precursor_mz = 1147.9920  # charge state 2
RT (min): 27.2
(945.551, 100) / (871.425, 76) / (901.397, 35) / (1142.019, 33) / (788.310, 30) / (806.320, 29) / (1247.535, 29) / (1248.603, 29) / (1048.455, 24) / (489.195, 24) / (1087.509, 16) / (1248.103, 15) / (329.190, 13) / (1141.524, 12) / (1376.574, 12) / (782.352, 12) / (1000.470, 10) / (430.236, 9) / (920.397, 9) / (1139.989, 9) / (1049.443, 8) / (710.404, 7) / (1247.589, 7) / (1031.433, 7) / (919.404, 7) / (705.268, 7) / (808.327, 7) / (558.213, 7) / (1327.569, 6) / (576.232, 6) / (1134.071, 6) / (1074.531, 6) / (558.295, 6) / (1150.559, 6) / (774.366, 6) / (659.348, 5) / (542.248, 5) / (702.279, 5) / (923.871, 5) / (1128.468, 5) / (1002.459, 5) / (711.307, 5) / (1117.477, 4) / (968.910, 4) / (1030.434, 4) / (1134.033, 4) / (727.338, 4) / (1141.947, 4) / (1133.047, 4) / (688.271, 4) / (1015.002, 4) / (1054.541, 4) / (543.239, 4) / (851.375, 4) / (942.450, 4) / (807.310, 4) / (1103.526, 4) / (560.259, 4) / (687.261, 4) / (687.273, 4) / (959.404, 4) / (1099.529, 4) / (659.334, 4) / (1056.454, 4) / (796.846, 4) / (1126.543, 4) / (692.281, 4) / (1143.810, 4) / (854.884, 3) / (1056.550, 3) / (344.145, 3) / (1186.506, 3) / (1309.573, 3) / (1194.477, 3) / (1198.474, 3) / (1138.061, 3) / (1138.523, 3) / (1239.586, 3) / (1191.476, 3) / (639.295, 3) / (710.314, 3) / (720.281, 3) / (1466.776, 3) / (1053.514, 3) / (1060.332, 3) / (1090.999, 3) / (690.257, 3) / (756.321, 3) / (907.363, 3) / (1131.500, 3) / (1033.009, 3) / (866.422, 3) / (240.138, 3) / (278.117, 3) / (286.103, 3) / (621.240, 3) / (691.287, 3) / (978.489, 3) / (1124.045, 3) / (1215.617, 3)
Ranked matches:
1. [Gln->pyro-Glu]-QTFESETLEC[Carbamidomethyl]SEPDTQTGPR, firm
Modifications: cyclisation to pyroglutamate on the N-terminus and carbamidomethylation on C10; Formula: C94H143N25O40S; Monoisotopic mass: 2293.9645 Da; Precursor error: +2.2 ppm; Share of listed intensity explained: 44%; Bond coverage: 14 of 19; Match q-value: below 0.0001; Source protein: Dedicator of cytokinesis protein 8 (Dock8, Q8C147); Protein positions: 161-180; Protein's organism: Mus musculus; Neutral mass: 2293.969 Da; Residues whose order the peaks leave open: Q1-E4, G18-R20
Fragment assignments: {"y3": 329.190, "y4": 430.236, "b4": 489.195, "int PDTQT": 543.239, "b5-H2O": 558.213, "y5": 558.295, "b5": 576.232, "y6": 659.348, "b6-H2O": 687.261, "b6": 705.268, "y7": 774.366, "b7-H2O": 788.310, "b7": 806.320, "y15-H2O^2": 851.375, "y8": 871.425, "b8-H2O": 901.397, "b8": 919.404, "y17-H2O^2": 959.404, "y9": 1000.470, "b9-H2O": 1030.434, "b9-NH3": 1031.433, "b9": 1048.455, "y10": 1087.509, "y11": 1247.535, "y12": 1376.574}

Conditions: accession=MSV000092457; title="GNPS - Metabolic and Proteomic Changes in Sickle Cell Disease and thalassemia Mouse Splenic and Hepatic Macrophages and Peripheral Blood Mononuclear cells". Organism of origin: Mus musculus. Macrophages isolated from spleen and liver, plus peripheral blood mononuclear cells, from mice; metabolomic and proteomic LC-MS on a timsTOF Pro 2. Experimental condition: material: spleen macrophages; health: beta-thalassemia; genotype: Hbbth3/+ (heterozygous beta1/beta2 globin deletion). Proteins were proteolysed with trypsin. Spectra were acquired on timsTOF Pro 2.